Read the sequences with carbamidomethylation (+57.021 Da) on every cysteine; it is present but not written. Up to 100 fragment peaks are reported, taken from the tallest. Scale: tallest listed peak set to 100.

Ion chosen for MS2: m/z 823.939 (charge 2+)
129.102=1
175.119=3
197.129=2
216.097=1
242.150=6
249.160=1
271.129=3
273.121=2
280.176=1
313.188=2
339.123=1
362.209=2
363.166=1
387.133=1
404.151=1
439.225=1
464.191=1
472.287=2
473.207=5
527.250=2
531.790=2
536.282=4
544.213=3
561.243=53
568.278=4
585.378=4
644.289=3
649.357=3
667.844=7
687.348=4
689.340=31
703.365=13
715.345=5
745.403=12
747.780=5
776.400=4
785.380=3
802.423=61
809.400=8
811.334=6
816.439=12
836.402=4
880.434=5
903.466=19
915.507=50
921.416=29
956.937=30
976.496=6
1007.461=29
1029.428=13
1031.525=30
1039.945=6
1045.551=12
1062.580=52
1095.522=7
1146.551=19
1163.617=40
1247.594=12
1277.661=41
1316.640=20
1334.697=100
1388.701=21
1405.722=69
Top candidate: AAVAGNTFILKPCER 99%
PTMs: only the fixed ones | Explained intensity: 64% | Backbone bonds with an ion: 11 of 14 | From protein: methylmalonate-semialdehyde dehydrogenase (CoA acylating) (PPAR00522_LOCUS416, A0A7S0UIT6) | Position in protein: 201-215 | Observed mass: 1645.863 Da
Peak annotations:
175.119,y1
216.097,int NT
242.150,b3
273.121,int GNT
313.188,b4
362.209,int TFI
363.166,int NTF
387.133,int PCE
464.191,y3
531.790,y8^2
544.213,y4-NH3
561.243,y4
568.278,b7-NH3
667.844,y11^2
689.340,y5
703.365,y12^2
715.345,b8-NH3
802.423,y6
915.507,y7
1045.551,y8-NH3
1062.580,y8
1163.617,y9
1277.661,y10
1334.697,y11
1388.701,y12-NH3
1405.722,y12

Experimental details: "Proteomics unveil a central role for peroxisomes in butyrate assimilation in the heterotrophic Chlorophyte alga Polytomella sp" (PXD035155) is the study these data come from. Organism: Polytomella sp. SAG 198.80. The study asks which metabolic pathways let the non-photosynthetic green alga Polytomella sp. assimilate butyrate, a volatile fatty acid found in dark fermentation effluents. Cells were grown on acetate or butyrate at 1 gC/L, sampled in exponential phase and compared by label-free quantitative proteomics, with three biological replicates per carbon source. The sample: strain: SAG 198.80; material: cells; medium: HBP medium with butyrate (1 gC/L); time: exponential growth phase. The proteins had been digested by trypsin. For these measurements the instrument was Q Exactive HF.